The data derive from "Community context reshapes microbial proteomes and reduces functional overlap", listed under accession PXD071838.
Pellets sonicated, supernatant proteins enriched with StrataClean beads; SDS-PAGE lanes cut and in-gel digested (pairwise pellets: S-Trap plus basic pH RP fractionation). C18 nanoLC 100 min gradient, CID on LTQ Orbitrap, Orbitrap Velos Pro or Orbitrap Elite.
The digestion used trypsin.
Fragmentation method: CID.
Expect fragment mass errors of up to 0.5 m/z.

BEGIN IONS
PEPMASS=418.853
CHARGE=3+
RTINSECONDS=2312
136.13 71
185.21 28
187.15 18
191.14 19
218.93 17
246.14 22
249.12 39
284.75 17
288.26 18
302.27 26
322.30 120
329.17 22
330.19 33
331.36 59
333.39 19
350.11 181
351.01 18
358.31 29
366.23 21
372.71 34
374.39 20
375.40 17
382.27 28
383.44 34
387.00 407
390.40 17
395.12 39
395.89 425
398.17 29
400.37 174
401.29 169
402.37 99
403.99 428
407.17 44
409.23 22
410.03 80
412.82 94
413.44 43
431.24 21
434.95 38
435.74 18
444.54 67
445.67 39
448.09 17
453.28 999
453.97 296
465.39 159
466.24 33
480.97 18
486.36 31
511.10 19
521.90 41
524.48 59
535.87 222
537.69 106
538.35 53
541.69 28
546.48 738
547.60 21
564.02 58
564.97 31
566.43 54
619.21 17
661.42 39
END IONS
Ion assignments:
| m/z | ion |
|---|---|
| 524.48 | y4 |
| 661.42 | y5 |
| 331.36 | y5^2 |
| 395.89 | y6^2 |
| 453.28 | y7^2 |
| 546.48 | y8^2 |
| 350.11 | b2 |
| 465.39 | b3 |
| 387.00 | y6-H2O^2 |
| 537.69 | y8-H2O^2 |
| 322.30 | a2 or y5-H2O^2 |
| 351.01 | b2 isotope |
| 466.24 | b3 isotope |
Candidates, best first:
1. YWDEHETFK: very strong, 99%
Modifications: none
Chemical formula: C59H75N13O18
Calculated mass: 1253.5353 Da
Share of listed intensity explained: 54%
Cleavages seen: 5 of 8
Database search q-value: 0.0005
Protein match: Leucine--tRNA ligase (leuS, A0A1M6BID4)
Position in protein: 15-23
Taxon: Butyrivibrio fibrisolvens
Precursor neutral mass: 1253.537 Da